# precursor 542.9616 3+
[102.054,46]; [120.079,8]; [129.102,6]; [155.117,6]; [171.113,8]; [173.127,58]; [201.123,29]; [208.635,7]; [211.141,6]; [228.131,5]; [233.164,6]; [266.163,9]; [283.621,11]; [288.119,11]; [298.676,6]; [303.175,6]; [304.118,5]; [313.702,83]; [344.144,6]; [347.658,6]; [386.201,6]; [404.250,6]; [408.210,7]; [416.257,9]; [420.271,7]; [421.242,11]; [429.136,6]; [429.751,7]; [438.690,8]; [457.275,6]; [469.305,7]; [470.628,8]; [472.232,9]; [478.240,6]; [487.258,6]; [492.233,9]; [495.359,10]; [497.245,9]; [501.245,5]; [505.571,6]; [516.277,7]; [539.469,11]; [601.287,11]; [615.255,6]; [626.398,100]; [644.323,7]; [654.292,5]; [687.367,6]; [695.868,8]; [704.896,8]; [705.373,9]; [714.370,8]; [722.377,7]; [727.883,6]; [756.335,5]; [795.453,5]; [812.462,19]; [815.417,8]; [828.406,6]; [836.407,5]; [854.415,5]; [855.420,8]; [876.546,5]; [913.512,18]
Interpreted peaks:
y_5: 626.398
y_5++: 313.702
a_2: 173.127
imm. E: 102.054
b_2: 201.123
y_7: 812.462
y_8: 913.512
b_6: 601.287
int TGE: 288.119
y_13-NH3++: 705.373
y_3: 416.257
b_7: 714.370
int GI: 171.113
b_8: 815.417
y_3++: 208.635
y_2: 303.175
int IDD: 344.144
b_9-H2O: 854.415
ID: TVGIDDLTGEPLIQR, probability 0.99
Chemical formula: C70H119N19O25; Monoisotopic mass: 1625.8625 Da; Intensity explained: 58%; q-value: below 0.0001; Taxon: Homo sapiens; Residues whose order the peaks leave open: T1-V2, G3-D6, G9-E10, P11-L12, Q14-R15

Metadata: Source organism: Homo sapiens. The proteins had been digested by trypsin. For these measurements the instrument was 6550 iFunnel Q-TOF LC/MS.